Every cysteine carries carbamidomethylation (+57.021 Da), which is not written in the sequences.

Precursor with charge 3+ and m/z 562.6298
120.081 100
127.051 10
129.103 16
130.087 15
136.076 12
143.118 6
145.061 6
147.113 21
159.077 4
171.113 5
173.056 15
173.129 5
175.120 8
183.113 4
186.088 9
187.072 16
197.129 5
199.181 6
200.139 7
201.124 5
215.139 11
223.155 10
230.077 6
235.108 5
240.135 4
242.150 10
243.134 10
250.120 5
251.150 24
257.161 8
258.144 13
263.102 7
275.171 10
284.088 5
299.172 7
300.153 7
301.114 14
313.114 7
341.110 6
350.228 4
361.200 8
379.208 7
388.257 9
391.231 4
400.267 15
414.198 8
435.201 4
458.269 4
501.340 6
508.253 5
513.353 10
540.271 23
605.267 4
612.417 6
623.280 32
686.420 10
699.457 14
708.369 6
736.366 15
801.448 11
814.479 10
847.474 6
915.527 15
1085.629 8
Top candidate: GDGEIEGLTDSVLPRK
Estimated probability: 99%
Elemental formula: C71H120N20O27 | Mass error: +2.6 ppm | Bonds covered: 10 of 15 | Source protein: Small ribosomal subunit protein eS6 (rps-6, Q9NEN6) | Species: Caenorhabditis elegans | Observed mass: 1684.868 Da | Residues the ladder does not order: G1-D2, E4-E6, G7-L8, P14-R15
Peak assignments:
y1	147.113
y1-H2O	129.103
y8	915.527
b2	173.056
y1-NH3	130.087
y3	400.267
y6	699.457
y7	814.479
y4	513.353
y10	1085.629
int GEI	300.153
b4-H2O	341.110
b3	230.077
a2	145.061
y5	612.417
y8++	458.269
y6++	350.228

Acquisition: The study's record names Caenorhabditis elegans and Homo sapiens. The digestion used trypsin. These are HCD spectra acquired on Q Exactive HF.